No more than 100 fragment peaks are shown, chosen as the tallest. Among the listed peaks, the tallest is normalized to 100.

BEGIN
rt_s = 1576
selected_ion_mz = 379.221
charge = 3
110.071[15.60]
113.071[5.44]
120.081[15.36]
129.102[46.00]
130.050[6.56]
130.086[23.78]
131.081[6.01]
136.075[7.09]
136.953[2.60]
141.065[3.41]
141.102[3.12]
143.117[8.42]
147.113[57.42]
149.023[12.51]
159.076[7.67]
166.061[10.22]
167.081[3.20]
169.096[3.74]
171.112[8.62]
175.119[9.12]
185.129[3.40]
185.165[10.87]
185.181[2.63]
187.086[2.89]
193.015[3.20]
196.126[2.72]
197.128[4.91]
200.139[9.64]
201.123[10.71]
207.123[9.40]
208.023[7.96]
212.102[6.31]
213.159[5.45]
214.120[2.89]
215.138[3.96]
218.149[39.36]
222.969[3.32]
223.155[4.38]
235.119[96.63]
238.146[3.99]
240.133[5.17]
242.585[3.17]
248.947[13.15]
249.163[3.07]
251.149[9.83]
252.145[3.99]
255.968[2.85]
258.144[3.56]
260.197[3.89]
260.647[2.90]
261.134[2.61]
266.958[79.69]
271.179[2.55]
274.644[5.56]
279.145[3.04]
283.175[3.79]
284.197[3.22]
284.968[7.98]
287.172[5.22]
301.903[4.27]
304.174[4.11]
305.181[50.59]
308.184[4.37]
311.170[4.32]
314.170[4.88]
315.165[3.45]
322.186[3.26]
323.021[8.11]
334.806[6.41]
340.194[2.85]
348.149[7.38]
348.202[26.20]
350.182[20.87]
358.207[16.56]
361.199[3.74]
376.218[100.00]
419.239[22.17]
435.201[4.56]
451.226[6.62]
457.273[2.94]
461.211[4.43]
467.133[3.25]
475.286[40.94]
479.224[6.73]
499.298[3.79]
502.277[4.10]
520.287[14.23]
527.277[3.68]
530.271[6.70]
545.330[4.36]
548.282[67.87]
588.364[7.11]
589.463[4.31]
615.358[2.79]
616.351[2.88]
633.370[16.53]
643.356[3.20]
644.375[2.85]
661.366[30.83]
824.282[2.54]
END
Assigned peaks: [(110.07, "immonium H"), (129.10, "y1-H2O+"), (130.09, "y1-NH3+"), (131.08, "AS-CO internal"), (141.07, "AS-H2O internal"), (143.12, "VA-CO internal"), (147.11, "y1+"), (159.08, "AS internal"), (171.11, "VA internal"), (185.13, "LA internal"), (185.17, "LV-CO internal"), (200.14, "y2-H2O+"), (201.12, "y2-NH3+"), (207.12, "a2+"), (213.16, "LV internal"), (218.15, "y2+"), (223.16, "HL-CO internal"), (235.12, "b2+"), (238.15, "y5++"), (240.13, "VAS-H2O internal"), (251.15, "HL internal"), (258.14, "VAS internal"), (274.64, "b5++"), (284.20, "LVA internal"), (287.17, "y3-H2O+"), (305.18, "y3+"), (314.17, "LAE internal"), (322.19, "HLA internal"), (348.20, "b3+"), (358.21, "y4-H2O+"), (376.22, "y4+"), (419.24, "b4+"), (451.23, "HLAE internal"), (457.27, "y5-H2O+"), (475.29, "y5+"), (520.29, "a5+"), (530.27, "b5-H2O+"), (548.28, "b5+"), (588.36, "y6+"), (633.37, "a6+"), (643.36, "b6-H2O+"), (661.37, "b6+")]
Peptide matches: {"PHLAELVASAK": 0.99}
Chemical formula: C51H86N14O15
Share of listed intensity explained: 69%
Measured neutral mass: 1134.641 Da
Order not fixed by the main ion series: P1-H2

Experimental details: Digestion of the proteins employed trypsin. Fragmentation was carried out by HCD, with Q Exactive as the instrument.